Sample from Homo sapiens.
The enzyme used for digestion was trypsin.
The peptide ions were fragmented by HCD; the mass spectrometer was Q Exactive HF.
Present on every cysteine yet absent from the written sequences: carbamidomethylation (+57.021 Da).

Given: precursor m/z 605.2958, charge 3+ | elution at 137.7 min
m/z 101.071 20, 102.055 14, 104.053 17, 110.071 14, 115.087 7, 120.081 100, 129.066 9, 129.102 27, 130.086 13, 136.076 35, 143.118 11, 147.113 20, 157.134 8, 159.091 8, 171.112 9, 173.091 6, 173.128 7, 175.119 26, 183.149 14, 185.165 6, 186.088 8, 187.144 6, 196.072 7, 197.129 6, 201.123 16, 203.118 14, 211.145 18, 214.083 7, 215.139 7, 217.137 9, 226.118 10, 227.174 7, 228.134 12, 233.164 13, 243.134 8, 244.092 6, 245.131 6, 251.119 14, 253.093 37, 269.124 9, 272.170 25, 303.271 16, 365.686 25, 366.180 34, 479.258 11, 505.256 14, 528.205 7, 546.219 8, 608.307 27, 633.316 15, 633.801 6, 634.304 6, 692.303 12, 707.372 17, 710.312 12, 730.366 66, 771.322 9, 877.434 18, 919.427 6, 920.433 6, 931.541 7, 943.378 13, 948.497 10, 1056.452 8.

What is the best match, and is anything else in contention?
QPSSYFVQFPQAMQR
Confidence in the match: 99%

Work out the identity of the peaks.
175.119 y1+
505.256 y4+
633.316 y5+
730.366 y6+
365.686 y6++
877.434 y7+
226.118 b2+
710.312 b6+
546.219 b5-NH3+
692.303 b6-H2O+
919.427 b8-H2O+
101.071 a1+
228.134 int VQ
245.131 int FP
104.053 imm. M
120.081 imm. F
136.076 imm. Y
920.433 b8-H2O+ 13C

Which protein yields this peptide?
Kynurenine--oxoglutarate transaminase 1 (KYAT1, Q16773), residues 301 to 315.

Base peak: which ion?
m/z 120.081, ion imm. F, the immonium ion of phenylalanine.

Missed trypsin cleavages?
The peptide contains none.

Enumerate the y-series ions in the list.
y1, y4, y5, y6 and y7.